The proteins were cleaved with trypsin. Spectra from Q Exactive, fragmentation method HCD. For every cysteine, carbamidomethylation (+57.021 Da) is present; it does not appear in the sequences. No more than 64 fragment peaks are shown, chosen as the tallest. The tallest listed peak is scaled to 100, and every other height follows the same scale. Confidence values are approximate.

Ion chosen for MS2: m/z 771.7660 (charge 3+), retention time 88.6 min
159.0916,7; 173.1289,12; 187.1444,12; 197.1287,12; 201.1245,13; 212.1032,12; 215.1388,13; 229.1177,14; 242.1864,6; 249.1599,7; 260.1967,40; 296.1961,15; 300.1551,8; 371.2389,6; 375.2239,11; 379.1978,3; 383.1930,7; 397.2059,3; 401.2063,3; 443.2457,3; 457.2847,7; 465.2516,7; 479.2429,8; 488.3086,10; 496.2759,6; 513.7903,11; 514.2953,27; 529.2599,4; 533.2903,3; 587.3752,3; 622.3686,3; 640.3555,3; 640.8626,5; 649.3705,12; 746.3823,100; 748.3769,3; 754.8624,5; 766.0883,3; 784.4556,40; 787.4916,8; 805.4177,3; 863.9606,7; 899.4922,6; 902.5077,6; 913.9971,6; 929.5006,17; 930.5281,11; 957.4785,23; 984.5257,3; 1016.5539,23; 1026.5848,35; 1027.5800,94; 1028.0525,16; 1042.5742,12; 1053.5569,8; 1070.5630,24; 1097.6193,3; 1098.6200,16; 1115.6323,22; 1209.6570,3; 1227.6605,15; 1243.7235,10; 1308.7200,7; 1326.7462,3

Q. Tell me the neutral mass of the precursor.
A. The m/z less the proton mass (1.00728), all multiplied by 3, is 2312.276 Da.

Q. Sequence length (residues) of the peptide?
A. It contains 20 residues.

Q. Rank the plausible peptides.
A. TIRYPDPNIKVNDTVVIDIK (0.99)

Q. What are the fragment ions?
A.
| m/z | ion |
|---|---|
| 173.1289 | int(TV-CO) |
| 187.1444 | a(2) |
| 197.1287 | b(2)-H2O |
| 201.1245 | int(TV) |
| 212.1032 | int(PN) |
| 215.1388 | b(2) |
| 229.1177 | int(ID) |
| 242.1864 | y(2)-H2O |
| 260.1967 | y(2) |
| 371.2389 | b(3) |
| 375.2239 | y(3) |
| 443.2457 | y(8)-NH3++ |
| 479.2429 | b(8)++ |
| 488.3086 | y(4) |
| 587.3752 | y(5) |
| 622.3686 | y(11)++ |
| 640.3555 | b(11)-H2O++ |
| 649.3705 | b(11)++ |
| 746.3823 | b(6) |
| 766.0883 | parent-NH3+++ |
| 784.4556 | y(14)++ |
| 787.4916 | y(7) |
| 805.4177 | b(14)-H2O++ |
| 863.9606 | b(15)++ |
| 957.4785 | b(8) |
| 1016.5539 | y(9) |
| 1042.5742 | a(9) |
| 1070.5630 | b(9) |
| 1097.6193 | y(10)-H2O |
| 1115.6323 | y(10) |
| 1243.7235 | y(11) |

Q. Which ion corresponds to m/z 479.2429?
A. That's b(8)++ at m/z 479.2429, in other words the first 8 residues (TIRYPDPN), charge 2+.